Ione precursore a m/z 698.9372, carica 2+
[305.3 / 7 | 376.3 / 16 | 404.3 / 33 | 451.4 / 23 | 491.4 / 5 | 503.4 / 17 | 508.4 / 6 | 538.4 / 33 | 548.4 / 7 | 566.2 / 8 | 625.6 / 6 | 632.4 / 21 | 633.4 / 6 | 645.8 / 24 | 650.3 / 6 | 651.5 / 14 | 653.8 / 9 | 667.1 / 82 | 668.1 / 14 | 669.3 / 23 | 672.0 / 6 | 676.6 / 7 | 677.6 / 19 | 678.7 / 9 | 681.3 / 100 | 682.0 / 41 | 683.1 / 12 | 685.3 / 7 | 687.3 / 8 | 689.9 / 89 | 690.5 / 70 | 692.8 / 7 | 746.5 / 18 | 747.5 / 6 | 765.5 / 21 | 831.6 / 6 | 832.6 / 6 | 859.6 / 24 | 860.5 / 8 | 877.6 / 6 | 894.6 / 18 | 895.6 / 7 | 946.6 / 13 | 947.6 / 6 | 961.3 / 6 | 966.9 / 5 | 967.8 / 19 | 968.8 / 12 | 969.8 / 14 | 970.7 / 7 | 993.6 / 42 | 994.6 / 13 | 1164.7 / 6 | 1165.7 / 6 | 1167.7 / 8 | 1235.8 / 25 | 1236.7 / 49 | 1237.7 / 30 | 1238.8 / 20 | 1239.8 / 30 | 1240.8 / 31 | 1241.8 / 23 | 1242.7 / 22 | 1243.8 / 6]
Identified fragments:
a1: 376.3
b1: 404.3
y1: 451.4
b2: 503.4
y2: 538.4
b3: 632.4
y3: 651.5
precursor-H2O²⁺: 689.9
b4: 746.5
y4: 765.5
a5: 831.6
b5: 859.6
b5 iso1: 860.5
y5-NH3: 877.6
y5: 894.6
y5 iso1: 895.6
b6: 946.6
b6 iso1: 947.6
y6: 993.6
y6 iso1: 994.6
Candidates:
* [+304.2071]-VVENISK[+304.2071] (confidence 99%)
Precursor error: +1.1 ppm
Explained intensity: 34%
Backbone bonds with an ion: 6 of 6
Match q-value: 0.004
Stretches of unproven order: none

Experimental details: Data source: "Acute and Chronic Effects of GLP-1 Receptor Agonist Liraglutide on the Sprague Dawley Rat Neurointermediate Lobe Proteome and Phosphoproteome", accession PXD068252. Material from Rattus norvegicus was analysed. Recorded for this sample: material: neurointermediate lobe of pituitary; strain: Sprague Dawley; fraction: 10. The enzyme used for digestion was trypsin. Measured on Orbitrap Fusion Lumos (CID). Fragments were measured at unit resolution, so match them within 0.5 m/z.